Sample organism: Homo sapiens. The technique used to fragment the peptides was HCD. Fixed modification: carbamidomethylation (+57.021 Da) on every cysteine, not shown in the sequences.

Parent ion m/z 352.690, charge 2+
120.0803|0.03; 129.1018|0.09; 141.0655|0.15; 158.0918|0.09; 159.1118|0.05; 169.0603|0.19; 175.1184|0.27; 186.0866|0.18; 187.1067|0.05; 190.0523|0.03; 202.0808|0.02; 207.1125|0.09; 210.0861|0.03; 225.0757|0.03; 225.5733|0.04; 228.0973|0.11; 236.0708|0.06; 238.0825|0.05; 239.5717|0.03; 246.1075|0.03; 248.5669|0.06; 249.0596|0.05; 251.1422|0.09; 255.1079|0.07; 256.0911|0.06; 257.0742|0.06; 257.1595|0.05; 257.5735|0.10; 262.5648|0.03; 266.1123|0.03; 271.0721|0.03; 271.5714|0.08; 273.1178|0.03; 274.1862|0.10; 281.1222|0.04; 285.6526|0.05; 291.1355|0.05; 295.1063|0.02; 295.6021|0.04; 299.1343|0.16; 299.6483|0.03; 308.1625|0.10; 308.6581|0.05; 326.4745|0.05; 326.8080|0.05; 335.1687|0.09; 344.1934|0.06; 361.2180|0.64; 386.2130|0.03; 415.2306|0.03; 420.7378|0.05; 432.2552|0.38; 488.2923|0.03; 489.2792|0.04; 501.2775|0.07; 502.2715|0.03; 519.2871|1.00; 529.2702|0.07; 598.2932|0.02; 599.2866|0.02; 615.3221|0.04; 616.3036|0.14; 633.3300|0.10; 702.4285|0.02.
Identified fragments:
y1+: 175.1184
y2+: 274.1862
y3+: 361.2180
y4+: 432.2552
y5+: 519.2871
y6+: 633.3300
b2+: 186.0866
b3+: 273.1178
y2-NH3+: 257.1595
y3-NH3+: 344.1934
y4-NH3+: 415.2306
y5-H2O+: 501.2775
y5-H2O++: 251.1422
y6-H2O+: 615.3221
y6-NH3+: 616.3036
y6-H2O++: 308.1625
y6-NH3++: 308.6581
b2-NH3+: 169.0603
b3-H2O+: 255.1079
b3-NH3+: 256.0911
a2+: 158.0918
internal SV-CO: 159.1118
internal SV: 187.1067
internal NS: 202.0808
internal SAS-H2O: 228.0973
internal SAS: 246.1075
Peptide: ANSASVR
ID confidence: 0.90
Alternative assignments: none
Backbone bonds with an ion: 6 of 6
Protein: Dihydropyrimidinase-related protein 5 (DPYSL5, Q9BPU6)
Protein's organism: Homo sapiens